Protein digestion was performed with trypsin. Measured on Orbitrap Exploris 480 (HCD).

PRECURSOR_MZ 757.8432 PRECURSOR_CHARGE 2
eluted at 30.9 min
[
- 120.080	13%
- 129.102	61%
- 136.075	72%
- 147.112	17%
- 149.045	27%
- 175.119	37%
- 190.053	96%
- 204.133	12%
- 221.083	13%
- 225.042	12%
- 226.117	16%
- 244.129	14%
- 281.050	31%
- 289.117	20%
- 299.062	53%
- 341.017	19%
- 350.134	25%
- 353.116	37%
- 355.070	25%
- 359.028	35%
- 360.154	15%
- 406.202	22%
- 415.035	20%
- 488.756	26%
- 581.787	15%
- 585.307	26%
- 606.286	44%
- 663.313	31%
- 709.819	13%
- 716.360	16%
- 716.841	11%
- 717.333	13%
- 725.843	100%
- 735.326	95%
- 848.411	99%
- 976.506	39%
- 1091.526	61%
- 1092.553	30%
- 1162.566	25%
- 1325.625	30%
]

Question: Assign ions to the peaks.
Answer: y1 +R at 175.119, y4 +SGS at 406.202, y6 +AE at 606.286, y7 +E at 735.326, y8 +L at 848.411, y9 +K at 976.506, y9++ at 488.756, y10 +D at 1091.526, y11 +A at 1162.566, y11++ at 581.787, y12 +Y at 1325.625, y12++ at 663.313, b1 +[Acetyl]-M[Oxidation] at 190.053, b2 +Y at 353.116, b2-CH4SO at 289.117, b3-CH4SO at 360.154, b6-CH4SO at 716.360, p-CH4SO++ at 725.843, internal DK at 244.129, internal YAD at 350.134, imm Y at 136.075

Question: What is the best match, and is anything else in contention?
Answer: [Acetyl]-M[Oxidation]YADKLEAESGSR [firm, 99%]